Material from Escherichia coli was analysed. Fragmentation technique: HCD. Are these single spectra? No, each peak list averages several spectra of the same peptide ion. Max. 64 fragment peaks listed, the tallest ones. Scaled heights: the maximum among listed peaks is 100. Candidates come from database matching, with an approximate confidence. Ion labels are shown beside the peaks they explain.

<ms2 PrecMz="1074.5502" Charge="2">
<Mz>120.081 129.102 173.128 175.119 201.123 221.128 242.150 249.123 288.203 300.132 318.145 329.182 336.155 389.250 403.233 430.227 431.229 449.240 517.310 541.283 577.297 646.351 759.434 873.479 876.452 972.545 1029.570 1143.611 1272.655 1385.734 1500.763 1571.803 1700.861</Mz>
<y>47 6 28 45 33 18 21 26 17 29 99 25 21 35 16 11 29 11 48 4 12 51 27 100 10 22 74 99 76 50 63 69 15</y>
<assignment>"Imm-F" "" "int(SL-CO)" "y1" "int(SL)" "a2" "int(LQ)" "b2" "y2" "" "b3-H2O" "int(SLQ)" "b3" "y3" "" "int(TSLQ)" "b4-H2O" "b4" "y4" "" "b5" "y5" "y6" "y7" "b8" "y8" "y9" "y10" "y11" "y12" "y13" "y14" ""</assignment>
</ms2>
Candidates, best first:
1) FTSLQADLENGVNLEQTIR: near certain, 99%
Modified residues: none
Molecular formula: C92H150N26O33
Bond coverage: 17 of 18
From protein: Formate acetyltransferase 1 (pflB, P09373)
Position in protein: 201-219
Species: Escherichia coli
Residues whose order the peaks leave open: F1-T2